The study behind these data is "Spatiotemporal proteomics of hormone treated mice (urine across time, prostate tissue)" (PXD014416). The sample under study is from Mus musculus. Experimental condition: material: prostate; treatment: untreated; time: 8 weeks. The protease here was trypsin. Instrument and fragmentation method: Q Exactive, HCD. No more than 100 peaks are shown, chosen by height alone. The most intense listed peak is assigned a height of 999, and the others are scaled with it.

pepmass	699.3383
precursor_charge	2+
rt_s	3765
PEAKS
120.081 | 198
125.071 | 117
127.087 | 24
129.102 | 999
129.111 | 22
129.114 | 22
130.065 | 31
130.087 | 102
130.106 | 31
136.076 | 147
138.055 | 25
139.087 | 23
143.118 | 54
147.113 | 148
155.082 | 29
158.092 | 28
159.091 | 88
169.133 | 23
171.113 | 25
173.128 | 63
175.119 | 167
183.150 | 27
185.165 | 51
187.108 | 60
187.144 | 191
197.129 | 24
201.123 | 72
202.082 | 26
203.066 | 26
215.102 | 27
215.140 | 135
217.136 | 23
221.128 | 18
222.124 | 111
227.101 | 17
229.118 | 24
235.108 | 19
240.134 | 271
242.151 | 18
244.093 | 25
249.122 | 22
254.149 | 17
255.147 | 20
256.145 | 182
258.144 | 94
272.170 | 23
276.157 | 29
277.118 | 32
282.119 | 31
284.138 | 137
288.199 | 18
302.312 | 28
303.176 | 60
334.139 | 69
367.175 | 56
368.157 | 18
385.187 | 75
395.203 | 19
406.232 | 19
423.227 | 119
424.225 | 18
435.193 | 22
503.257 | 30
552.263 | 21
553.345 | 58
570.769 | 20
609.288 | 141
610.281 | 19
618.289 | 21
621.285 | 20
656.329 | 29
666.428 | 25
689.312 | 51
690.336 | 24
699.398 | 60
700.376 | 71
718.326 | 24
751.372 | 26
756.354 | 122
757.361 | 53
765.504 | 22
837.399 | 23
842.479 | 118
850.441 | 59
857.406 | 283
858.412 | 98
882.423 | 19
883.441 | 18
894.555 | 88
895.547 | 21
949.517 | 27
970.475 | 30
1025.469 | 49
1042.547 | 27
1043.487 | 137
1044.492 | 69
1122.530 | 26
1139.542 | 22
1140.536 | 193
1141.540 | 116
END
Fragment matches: y1+ +K 147.113; y2+ +E 276.157; y3+ +F 423.227; y4+ +Q[+0.9840] 552.263; y5+ +G 609.288; y6+ +F 756.354; y7+ +T 857.406; y8+ +W 1043.487; y9+ +P 1140.536; y9++ 570.769; b2+ +EK 258.144; b6++ 395.203; b9+ +GQ[+0.9840]F 1122.530; y1-H2O+ 129.102; y1-NH3+ 130.087; y8-H2O+ 1025.469; b2-H2O+ 240.134; prec-H2O++ 690.336; int FGQ[+0.9840] 334.139; int PWT-H2O 367.175; int PWT 385.187; imm(F) 120.081; imm(W) 159.091; y6+ M+1 757.361; y7+ M+1 858.412; y8+ M+1 1044.492; y9+ M+1 1141.540
Peptide: EKPWTFGQ[+0.9840]FEK
Confidence in the match: 0.99
Also possible: none
PTMs: deamidation on Q8; Chemical formula: C67H92N14O19; Calculated monoisotopic mass: 1396.6663 Da; Error: -3.1 ppm; Share of listed intensity explained: 52%; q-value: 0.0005; Protein match: Protein-glutamine gamma-glutamyltransferase 4 (Tgm4, Q8BZH1); Protein positions: 166-176; Neutral mass: 1396.662 Da; Residues the ladder does not order: E1-K2